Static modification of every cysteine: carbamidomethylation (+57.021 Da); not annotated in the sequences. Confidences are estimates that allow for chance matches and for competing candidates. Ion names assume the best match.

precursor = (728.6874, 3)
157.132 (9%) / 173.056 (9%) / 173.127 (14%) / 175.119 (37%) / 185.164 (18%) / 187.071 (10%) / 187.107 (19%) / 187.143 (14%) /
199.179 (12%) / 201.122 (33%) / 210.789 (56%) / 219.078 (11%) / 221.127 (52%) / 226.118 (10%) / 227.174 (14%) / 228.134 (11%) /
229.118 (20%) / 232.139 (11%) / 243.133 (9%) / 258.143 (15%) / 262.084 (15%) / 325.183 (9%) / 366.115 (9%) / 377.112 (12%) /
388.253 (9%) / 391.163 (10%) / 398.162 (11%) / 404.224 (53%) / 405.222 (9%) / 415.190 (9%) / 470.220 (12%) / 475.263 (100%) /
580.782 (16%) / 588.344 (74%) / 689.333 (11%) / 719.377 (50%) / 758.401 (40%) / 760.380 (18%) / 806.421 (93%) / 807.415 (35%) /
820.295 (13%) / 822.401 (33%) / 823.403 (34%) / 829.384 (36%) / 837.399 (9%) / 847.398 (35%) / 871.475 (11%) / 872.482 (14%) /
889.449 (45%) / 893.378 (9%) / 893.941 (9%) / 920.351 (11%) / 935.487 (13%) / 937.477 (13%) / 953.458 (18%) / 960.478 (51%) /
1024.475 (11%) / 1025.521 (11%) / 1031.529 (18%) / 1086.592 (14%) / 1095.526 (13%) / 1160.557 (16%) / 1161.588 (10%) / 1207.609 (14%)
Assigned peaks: y1 = 175.119, y4 = 404.224, y5 = 475.263, y6 = 588.344, y7 = 719.377, y8 = 806.421, y9 = 953.458, y10 = 1024.475, y11 = 1095.526, b3 = 391.163, b6 = 689.333, b8 = 847.398, b9 = 960.478, b11 = 1160.557, b11 2+ = 580.782, y9-CH4SO = 889.449, y11-CH4SO = 1031.529, b8-H2O = 829.384, b8-H2O 2+ = 415.190, b10-CH4SO = 1025.521, internal SL-CO = 173.127, internal SL = 201.122, internal AM(ox) = 219.078, internal LN = 228.134, internal DL = 229.118, internal LE = 243.133, internal M(ox)SM = 366.115
Sequence: M(ox)KDLNAASLEAAM(ox)SMIAGTAR
Estimated confidence: 0.98
PTMs: oxidation on M1 and oxidation on M13; Molecular formula: C88H154N26O32S3; Monoisotopic mass: 2183.0385 Da; Share of listed intensity explained: 56%; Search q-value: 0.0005; Observed mass: 2183.040 Da

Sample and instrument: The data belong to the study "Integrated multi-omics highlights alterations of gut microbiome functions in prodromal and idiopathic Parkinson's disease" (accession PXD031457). Conditions of this sample: organism: human gut metagenome; material: feces; clinical group: idiopathic REM sleep behaviour disorder. Digested with trypsin. The data come from Q Exactive HF.